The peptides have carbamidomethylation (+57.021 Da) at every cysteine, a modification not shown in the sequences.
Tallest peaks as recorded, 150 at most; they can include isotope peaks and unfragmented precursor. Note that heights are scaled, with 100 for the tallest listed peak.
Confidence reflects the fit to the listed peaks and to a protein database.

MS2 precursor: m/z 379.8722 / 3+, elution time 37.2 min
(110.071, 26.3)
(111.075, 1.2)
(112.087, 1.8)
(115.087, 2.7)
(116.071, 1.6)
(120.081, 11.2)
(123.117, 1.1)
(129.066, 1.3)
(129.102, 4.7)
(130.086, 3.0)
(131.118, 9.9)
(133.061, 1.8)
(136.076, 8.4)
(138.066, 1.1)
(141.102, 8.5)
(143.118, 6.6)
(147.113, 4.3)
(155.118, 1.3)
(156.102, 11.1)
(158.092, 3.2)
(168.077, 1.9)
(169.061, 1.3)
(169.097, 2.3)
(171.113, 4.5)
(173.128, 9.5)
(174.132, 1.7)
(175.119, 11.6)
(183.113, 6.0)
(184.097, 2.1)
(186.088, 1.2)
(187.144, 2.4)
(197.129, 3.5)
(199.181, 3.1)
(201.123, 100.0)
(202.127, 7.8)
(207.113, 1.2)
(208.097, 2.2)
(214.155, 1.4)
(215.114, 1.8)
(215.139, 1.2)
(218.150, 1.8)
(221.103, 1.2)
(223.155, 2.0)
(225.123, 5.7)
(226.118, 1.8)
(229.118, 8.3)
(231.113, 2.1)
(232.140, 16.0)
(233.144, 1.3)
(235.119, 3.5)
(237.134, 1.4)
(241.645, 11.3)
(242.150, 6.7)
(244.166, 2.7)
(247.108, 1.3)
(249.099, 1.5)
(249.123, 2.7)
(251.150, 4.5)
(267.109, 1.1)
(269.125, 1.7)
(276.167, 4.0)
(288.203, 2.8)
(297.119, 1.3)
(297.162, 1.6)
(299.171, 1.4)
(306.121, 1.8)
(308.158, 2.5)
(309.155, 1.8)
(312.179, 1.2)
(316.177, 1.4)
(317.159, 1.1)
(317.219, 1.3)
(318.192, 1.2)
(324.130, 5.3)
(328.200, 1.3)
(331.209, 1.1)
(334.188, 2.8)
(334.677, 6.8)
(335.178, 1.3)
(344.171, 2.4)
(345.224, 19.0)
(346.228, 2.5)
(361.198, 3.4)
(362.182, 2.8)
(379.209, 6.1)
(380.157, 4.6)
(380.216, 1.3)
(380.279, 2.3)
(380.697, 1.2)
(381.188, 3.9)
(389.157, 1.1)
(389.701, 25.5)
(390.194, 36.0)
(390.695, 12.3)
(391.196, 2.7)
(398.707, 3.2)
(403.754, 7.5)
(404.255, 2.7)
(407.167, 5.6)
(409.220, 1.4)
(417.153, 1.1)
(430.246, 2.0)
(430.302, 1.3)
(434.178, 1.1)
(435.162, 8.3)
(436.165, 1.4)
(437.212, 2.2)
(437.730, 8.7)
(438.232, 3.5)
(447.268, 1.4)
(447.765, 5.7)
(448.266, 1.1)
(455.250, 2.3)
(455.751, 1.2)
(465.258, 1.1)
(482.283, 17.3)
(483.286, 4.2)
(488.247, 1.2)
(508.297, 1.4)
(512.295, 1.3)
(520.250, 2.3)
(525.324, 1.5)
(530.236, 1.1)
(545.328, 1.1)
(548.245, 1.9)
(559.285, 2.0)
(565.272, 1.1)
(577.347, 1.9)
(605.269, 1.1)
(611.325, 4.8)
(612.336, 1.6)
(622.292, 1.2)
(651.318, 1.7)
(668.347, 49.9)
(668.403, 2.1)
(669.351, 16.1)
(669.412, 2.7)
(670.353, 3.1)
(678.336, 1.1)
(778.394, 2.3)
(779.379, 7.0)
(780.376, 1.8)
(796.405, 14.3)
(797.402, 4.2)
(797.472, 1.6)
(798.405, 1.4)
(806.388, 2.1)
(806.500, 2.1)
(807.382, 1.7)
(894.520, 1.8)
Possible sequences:
- DIIQGEHLGR [99%]
Formula: C48H80N16O16
Theoretical neutral mass: 1136.5938 Da
Taxon: Mus musculus
Neutral mass: 1136.595 Da
Order taken from the database: D1-I2
Assigned peaks: 201.12 a2, 668.35 y6, 390.19 y7-NH3^2, 110.07 imm(H), 389.70 y7-H2O^2, 345.22 y3, 482.28 y4, 669.35 y6 iso1, 232.14 y2, 796.41 y7, 390.70 y7-NH3^2 iso1, 175.12 y1, 241.65 y4^2, 229.12 b2, 202.13 a2 iso1, 779.38 y7-NH3, 334.68 y6^2, 242.15 int(IQ), 143.12 int(LG-CO), 324.13 int(GEH), 611.33 y5, 251.15 int(HL), 171.11 int(LG), 797.40 y7 iso1, 483.29 y4 iso1, 158.09 y1-NH3, 398.71 y7^2, 670.35 y6 iso2, 391.20 y7-NH3^2 iso2, 346.23 y3 iso1, 778.39 y7-H2O, 455.25 y8^2, 437.21 int(GEHL), 223.16 int(HL-CO), 306.12 int(GEH-H2O), 112.09 imm(R-NH3), 215.11 y2-NH3, 780.38 y7-NH3 iso1, 651.32 y6-NH3, 297.16 y5-H2O^2, 249.10 int(EH-H2O), 214.16 int(IQ-CO), 798.41 y7 iso2, 299.17 int(IQG), 233.14 y2 iso1, 335.18 y6^2 iso1, 328.20 y3-NH3, 455.75 y8^2 iso1, 111.08 imm(H) iso1, 186.09 int(QG), 465.26 y4-NH3, 267.11 int(EH)

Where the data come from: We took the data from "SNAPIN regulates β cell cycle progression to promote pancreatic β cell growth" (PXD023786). Sample organism: Mus musculus. Sample details: strain: Min6; material: pancreatic beta cell line cells; treatment: anti-Flag pull-down; extract: Flag immunoprecipitation eluate. Proteins were proteolysed with trypsin. The fragmentation method was HCD, and the measurements were made on Orbitrap Fusion Lumos.